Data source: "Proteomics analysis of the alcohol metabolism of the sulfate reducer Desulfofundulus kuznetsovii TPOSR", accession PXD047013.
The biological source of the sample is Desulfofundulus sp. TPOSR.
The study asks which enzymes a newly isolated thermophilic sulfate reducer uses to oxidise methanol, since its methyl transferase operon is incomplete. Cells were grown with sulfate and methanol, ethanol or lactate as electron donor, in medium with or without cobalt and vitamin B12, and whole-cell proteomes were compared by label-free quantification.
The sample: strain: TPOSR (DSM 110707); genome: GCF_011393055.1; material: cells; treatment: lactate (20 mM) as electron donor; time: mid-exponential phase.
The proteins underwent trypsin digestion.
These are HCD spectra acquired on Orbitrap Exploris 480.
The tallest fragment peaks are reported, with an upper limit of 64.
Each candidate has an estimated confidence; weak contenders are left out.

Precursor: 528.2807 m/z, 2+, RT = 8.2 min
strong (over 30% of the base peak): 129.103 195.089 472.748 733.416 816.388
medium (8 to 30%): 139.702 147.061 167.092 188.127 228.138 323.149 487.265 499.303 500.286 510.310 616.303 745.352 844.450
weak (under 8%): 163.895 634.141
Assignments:
y5: 499.30
y7: 733.42
b2: 195.09
b3: 323.15
y8-NH3: 844.45
a2: 167.09
Candidate: GHQPHPGLGR (fair, 65%)
Precursor neutral mass: 1054.547 Da